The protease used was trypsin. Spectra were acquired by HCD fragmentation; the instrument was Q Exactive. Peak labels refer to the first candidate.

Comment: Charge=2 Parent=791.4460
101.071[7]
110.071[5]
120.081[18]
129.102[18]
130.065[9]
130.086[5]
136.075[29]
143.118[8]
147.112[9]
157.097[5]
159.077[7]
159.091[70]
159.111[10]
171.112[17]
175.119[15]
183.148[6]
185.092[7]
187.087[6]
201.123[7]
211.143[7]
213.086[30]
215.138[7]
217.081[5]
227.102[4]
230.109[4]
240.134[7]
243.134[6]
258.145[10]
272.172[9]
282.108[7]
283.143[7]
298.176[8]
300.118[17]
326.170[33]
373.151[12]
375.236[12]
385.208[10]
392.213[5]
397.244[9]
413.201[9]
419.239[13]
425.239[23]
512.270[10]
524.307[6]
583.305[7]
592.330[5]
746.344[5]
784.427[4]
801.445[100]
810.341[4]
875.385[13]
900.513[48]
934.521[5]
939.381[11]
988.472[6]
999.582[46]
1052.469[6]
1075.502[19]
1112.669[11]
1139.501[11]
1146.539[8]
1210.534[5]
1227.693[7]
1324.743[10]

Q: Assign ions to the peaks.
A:
y7: 801.445
y8: 900.513
y9: 999.582
internal PDI: 326.170
internal PDIV: 425.239
b2: 171.112
internal SPD: 300.118
y1: 175.119
y3: 375.236
y10: 1112.669
y12: 1324.743
b3: 258.145
internal VVPT: 397.244
internal SPDI: 413.201
internal VPT: 298.176
a2: 143.118
internal SPD-H2O: 282.108
y11: 1227.693
b3-H2O: 240.134
b6: 583.305
internal PDIVV: 524.307

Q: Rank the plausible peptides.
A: VASPDIVVPTLDTVR
Match confidence: near certain

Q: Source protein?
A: Dynein heavy chain, cytoplasmic (Dhc64C, P37276), residues 2547 to 2561.